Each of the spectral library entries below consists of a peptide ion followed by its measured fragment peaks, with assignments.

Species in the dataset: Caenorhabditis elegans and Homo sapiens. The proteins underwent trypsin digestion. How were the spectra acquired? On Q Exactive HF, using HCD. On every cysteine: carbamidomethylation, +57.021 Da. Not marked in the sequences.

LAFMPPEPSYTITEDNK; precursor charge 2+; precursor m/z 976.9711
745.855 : 100 y13++,
1490.701 : 73 y13+,
332.197 : 71 b3+,
1167.552 : 48 y10+,
185.129 : 44 b2+,
136.076 : 37 Y immonium,
199.108 : 35,
181.097 : 35,
215.102 : 28,
280.165 : 27,
147.113 : 27 y1+,
417.185 : 27,
169.097 : 25,
232.129 : 25,
261.157 : 25 y2+,
1393.653 : 23 y12+,
1230.554 : 23,
229.155 : 22,
187.108 : 22,
298.176 : 21,
324.156 : 21 int PPE,
1395.631 : 21,
234.145 : 21,
260.126 : 21,
710.426 : 21,
214.118 : 20,
287.174 : 20,
1692.824 : 19,
1282.571 : 18,
175.119 : 17,
606.272 : 16 y5+,
171.113 : 15,
240.098 : 14,
658.359 : 14,
689.292 : 13,
1394.637 : 13,
227.102 : 13,
237.123 : 13,
216.099 : 13,
397.209 : 12,
852.356 : 12,
510.291 : 12,
171.076 : 12,
1064.599 : 11,
1281.551 : 11,
526.289 : 10,
965.483 : 10,
820.405 : 10 y7+,
183.149 : 10,
226.119 : 10,
885.430 : 9,
1423.755 : 9,
242.113 : 9,
1166.536 : 9,
1381.604 : 9,
671.306 : 9 int PPEPSY,
282.181 : 8,
387.239 : 8,
197.130 : 8,
584.276 : 8 y10++,
215.139 : 8,
656.409 : 8,
257.125 : 8,
201.123 : 8
Reliability: near certain

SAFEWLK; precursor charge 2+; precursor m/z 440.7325
131.082 : 100 a2+,
86.097 : 62 L/I immonium,
120.081 : 59 F immonium,
159.092 : 33 W immonium,
159.076 : 30 b2+,
147.113 : 28 y1+,
72.081 : 22,
129.103 : 20 y1-H2O+,
446.276 : 19 y3+,
260.197 : 19 y2+,
70.066 : 18,
84.081 : 17 K-NH3 immonium,
277.119 : 16 int FE,
722.388 : 14 y5+,
130.087 : 13 y1-NH3+,
463.197 : 12 int FEW,
136.076 : 11,
575.320 : 11 y4+,
110.072 : 11,
87.056 : 9,
249.124 : 9 int FE-CO,
272.175 : 8 int WL-CO,
201.123 : 8,
187.144 : 7,
175.119 : 7,
341.218 : 6,
102.055 : 6 E immonium,
316.129 : 6 int EW,
191.118 : 5 int AF-CO,
84.045 : 5 E-H2O immonium,
300.168 : 4 int WL,
152.070 : 4,
183.150 : 4,
197.128 : 4,
130.065 : 4,
86.103 : 4,
173.128 : 4,
244.167 : 4,
288.134 : 3 b3-H2O+,
185.165 : 3,
229.118 : 3,
226.119 : 3,
169.097 : 3,
143.118 : 3,
86.091 : 3,
219.149 : 3,
157.097 : 3,
185.092 : 3,
215.138 : 3,
211.143 : 3,
242.185 : 3 y2-H2O+,
70.029 : 3,
213.087 : 3,
183.113 : 3,
233.165 : 3,
219.113 : 2 int AF,
146.059 : 2,
348.157 : 2 int AFE,
270.182 : 2,
227.102 : 2,
302.727 : 2,
112.088 : 2,
155.082 : 2,
74.061 : 2
Reliability: near certain